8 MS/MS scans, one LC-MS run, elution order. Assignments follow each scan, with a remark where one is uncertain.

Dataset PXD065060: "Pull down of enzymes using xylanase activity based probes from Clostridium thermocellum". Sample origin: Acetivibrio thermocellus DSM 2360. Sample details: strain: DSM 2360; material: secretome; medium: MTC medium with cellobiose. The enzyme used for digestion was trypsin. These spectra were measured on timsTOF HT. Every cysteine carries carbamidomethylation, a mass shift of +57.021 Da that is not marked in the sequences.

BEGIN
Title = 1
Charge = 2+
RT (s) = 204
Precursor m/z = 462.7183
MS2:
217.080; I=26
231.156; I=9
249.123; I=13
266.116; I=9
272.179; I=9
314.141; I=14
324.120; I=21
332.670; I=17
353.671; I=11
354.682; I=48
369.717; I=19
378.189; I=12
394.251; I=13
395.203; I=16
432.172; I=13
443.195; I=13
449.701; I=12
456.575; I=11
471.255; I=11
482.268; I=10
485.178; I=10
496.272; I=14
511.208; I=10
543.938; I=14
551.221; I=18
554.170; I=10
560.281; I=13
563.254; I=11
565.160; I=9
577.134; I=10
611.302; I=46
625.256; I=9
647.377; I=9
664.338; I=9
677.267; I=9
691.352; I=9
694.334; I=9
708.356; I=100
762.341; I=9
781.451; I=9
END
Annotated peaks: y4 (496.272) | y5 +D (611.302) | y6 +P (708.356) | y6^2 (354.682) | b2 +TD (217.080) | b3 +P (314.141) | b6 +DTF (677.267)
Interpretation: TDPDTFTK
Posterior probability: 95%
Other possibilities: none in contention
Explained intensity: 40%; Bond coverage: 4 of 7; Protein's organism: Acetivibrio thermocellus

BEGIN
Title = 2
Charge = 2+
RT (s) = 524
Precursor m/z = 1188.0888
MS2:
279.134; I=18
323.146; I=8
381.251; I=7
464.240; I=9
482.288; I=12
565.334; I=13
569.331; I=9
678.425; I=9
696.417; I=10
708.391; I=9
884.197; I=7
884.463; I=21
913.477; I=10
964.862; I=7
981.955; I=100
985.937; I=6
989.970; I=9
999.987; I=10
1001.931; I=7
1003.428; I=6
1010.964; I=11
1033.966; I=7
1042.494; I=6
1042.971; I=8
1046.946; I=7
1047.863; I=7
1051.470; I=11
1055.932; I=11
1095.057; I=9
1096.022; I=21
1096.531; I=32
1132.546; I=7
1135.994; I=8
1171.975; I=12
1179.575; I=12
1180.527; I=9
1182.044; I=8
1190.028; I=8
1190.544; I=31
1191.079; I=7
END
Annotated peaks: y12 (1132.546) | y22^2 (1096.022) | b5 (482.288) | b7 +TL (696.417) | b9 +GC (913.477) | b6-H2O (565.334) | b7-H2O (678.425) | p-NH3^2 (1179.575) | y22^2 M+1 (1096.531)
Interpretation: LAPSLTLGCGSWGGNSVSDNVGVK
Posterior probability: 60%
Other possibilities: none in contention

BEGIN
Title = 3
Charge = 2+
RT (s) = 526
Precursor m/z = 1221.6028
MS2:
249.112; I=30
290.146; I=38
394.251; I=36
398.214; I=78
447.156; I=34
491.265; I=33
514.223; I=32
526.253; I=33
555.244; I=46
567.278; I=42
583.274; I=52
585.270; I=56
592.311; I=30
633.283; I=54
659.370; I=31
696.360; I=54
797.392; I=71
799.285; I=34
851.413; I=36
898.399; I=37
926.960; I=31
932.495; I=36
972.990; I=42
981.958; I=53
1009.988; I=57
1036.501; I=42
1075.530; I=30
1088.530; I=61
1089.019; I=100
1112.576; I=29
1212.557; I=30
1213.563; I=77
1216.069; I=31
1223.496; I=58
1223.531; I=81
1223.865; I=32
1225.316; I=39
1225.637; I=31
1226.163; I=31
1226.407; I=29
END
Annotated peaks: y4 (526.253) | y5 +G (583.274) | y6 +L (696.360) | y11 (1225.637)
Interpretation: TSTWNGPMVDKTDVLTLGESYK
Posterior probability: 90%
Other possibilities: none in contention
Explained intensity: 10%; Bond coverage: 4 of 21; Protein's organism: Acetivibrio thermocellus

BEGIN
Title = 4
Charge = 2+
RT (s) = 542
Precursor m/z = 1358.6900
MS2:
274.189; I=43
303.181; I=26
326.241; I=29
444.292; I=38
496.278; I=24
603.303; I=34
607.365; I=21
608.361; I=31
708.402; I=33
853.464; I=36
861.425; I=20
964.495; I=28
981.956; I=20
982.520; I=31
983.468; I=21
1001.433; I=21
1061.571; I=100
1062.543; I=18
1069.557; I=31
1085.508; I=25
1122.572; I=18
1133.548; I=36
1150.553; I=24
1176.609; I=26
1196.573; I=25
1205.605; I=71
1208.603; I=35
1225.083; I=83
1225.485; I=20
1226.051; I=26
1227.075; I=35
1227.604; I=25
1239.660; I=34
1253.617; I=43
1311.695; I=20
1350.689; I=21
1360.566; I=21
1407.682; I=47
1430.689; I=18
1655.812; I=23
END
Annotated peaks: y2 +VR (274.189) | y4 +GI (444.292) | y5 +Y (607.365) | y9 (1061.571) | y10 +D (1176.609) | b3 +IVL (326.241) | b8 (853.464) | b9 +E (982.520) | b10 +S (1069.557) | b12 +AV (1239.660) | b16 (1655.812) | b9-H2O (964.495) | b11-H2O (1122.572)
Interpretation: IVLQGNDIESAVAETDPQTQYGIVR
Posterior probability: 90%
Other possibilities: none in contention
Explained intensity: 36%; Bond coverage: 10 of 24; Protein's organism: Acetivibrio thermocellus

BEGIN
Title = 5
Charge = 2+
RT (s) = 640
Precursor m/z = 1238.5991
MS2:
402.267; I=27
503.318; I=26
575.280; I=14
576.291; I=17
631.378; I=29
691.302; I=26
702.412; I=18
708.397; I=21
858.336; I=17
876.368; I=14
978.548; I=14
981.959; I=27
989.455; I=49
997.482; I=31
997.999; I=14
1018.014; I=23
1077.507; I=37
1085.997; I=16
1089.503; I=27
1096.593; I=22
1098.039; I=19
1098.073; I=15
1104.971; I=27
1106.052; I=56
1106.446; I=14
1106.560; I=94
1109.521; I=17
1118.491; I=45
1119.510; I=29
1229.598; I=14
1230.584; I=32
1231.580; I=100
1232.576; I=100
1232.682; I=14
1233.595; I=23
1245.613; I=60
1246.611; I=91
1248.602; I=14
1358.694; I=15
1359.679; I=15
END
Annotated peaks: y4 (402.267) | y5 +T (503.318) | y6 +Q (631.378) | y7 +A (702.412) | y12 (1245.613) | y13 +I (1358.694) | b5 (575.280) | b8 +DDA (876.368) | b9 +L (989.455) | b10 +E (1118.491) | b11 +I (1231.580) | p-H2O^2 (1229.598) | b11 M+1 (1232.576) | y12 M+1 (1246.611)
Interpretation: LFGQEDDALEIPMDEAAQTLAAK
Posterior probability: 90%
Other possibilities: none in contention
Explained intensity: 48%; Bond coverage: 9 of 22; Protein's organism: Acetivibrio thermocellus

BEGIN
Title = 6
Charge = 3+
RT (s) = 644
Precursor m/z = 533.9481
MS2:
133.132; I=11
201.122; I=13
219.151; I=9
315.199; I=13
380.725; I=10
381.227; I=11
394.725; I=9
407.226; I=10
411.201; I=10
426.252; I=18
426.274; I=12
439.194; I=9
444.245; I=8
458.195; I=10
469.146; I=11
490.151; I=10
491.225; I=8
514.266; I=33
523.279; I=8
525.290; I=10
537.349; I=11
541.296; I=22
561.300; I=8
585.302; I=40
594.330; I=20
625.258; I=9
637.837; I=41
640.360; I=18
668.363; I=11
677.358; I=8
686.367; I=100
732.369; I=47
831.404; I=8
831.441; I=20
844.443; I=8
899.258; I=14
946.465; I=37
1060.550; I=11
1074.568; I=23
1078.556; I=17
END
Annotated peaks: y4 (514.266) | y5 +A (585.302) | y6 +F (732.369) | y7 +V (831.441) | y8 +D (946.465) | y9 +K (1074.568) | y10^2 +L (594.330) | y11^2 +S (637.837) | y12^2 +P (686.367) | y12-H2O^2 (677.358) | a2 (201.122) | int FAGY (439.194) | int SLKD (444.245) | int PSLKD (541.296)
Interpretation: DIPSLKDVFAGYFK
Posterior probability: 99%
Other possibilities: none in contention
Explained intensity: 60%; Bond coverage: 9 of 13; Protein's organism: Acetivibrio thermocellus

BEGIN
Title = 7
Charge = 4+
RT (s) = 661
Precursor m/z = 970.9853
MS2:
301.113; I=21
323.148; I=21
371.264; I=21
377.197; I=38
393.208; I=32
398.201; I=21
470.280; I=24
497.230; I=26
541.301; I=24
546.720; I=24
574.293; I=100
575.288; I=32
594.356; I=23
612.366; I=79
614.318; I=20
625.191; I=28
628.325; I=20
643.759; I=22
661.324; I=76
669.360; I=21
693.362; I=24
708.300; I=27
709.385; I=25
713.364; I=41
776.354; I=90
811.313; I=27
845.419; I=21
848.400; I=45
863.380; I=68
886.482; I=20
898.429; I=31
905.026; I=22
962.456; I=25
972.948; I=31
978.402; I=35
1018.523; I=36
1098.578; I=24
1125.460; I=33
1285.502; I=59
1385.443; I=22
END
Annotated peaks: y5 (574.293) | y6 +S (661.324) | y7 +D (776.354) | y8 +S (863.380) | y9 +D (978.402) | y10 +F (1125.460) | y11 +C (1285.502) | b7 (612.366) | b7-H2O (594.356) | b8-NH3 (709.385)
Interpretation: GIAVTAVNSTALADTINSAIEQGISVVCFDSDSPTSNR
Posterior probability: 60%
Other possibilities: none in contention

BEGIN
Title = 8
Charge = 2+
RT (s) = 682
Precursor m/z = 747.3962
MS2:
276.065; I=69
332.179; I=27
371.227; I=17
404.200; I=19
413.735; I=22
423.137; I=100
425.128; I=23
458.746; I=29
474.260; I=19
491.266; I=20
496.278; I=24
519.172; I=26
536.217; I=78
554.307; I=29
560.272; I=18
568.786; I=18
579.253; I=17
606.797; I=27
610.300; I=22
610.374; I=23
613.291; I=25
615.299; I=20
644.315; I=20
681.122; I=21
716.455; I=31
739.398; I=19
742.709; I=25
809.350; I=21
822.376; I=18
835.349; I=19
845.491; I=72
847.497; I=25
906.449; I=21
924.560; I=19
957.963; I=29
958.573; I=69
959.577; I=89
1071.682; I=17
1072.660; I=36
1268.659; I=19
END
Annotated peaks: y6 (716.455) | y7 +E (845.491) | y8 +I (958.573) | y9 +I (1071.682) | b2 +CD (276.065) | b3 +F (423.137) | b4 +I (536.217) | y3-H2O (371.227)
Interpretation: CDFIIEILTELK
Posterior probability: 90%
Other possibilities: none in contention
Explained intensity: 36%; Bond coverage: 5 of 11; Protein's organism: Acetivibrio thermocellus